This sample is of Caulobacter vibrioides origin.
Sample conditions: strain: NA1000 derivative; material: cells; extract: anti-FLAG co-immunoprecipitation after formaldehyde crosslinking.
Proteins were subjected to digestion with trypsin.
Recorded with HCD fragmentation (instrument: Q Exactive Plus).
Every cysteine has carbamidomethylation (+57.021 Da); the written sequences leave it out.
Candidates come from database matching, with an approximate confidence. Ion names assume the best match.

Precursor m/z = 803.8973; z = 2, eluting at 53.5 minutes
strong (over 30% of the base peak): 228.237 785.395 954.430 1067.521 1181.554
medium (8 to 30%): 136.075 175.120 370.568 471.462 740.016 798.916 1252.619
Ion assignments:
175.120 y1
954.430 y7
1067.521 y8
1181.554 y9
1252.619 y10
Likeliest peptide: ISGPANLDEFTTWR [strong]
PTMs: none
Formula: C72H107N19O23
Backbone bonds with an ion: 5 of 13
From protein: NAD-dependent benzaldehyde dehydrogenase II (CCNA_02480, A0A0H3C9W2)
Position in protein: 461-474
Organism: Caulobacter vibrioides